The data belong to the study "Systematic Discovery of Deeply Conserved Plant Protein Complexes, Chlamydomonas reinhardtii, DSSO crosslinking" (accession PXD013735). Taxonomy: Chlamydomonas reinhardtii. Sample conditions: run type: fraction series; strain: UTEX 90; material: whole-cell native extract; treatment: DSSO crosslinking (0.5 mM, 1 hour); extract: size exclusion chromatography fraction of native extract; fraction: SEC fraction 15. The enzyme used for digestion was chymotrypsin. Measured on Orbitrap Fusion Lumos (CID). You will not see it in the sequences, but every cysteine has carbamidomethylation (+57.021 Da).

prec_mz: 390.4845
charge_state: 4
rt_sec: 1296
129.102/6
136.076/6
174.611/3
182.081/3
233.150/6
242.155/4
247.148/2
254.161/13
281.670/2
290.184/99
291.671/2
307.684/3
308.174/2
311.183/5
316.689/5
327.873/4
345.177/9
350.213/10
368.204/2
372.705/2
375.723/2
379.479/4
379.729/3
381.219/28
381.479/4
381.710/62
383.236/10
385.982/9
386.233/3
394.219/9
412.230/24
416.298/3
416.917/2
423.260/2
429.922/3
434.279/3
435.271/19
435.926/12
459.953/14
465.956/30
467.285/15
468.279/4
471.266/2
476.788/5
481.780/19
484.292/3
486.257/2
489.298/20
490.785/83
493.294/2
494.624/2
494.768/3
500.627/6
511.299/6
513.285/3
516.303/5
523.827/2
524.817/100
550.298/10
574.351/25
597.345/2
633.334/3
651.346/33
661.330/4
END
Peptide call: RPGTVALREIRKY (confidence 99%)
Molecular formula: C69H119N23O18
Error: -0.9 ppm
Explained intensity: 61%
Bond coverage: 8 of 12
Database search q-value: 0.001
Precursor neutral mass: 1557.909 Da
Residues the ladder does not order: L7-E9, I10-K12
Peak labels: 136.076: immonium Y; 182.081: y1; 247.148: b5-H2O(2+); 254.161: b2; 281.670: y4-NH3(2+); 290.184: y4(2+); 291.671: b6(2+); 311.183: b3; 350.213: y8(3+); 383.236: y9(3+); 385.982: p-H2O(4+); 386.233: p-NH3(4+); 394.219: b4-H2O; 412.230: b4; 416.917: y10(3+); 435.926: y11(3+); 459.953: b12(3+); 468.279: y12(3+); 481.780: b9-H2O(2+); 489.298: y7(2+); 490.785: b9(2+); 511.299: b5; 516.303: y8-NH3(2+); 524.817: y8(2+); 574.351: y9(2+)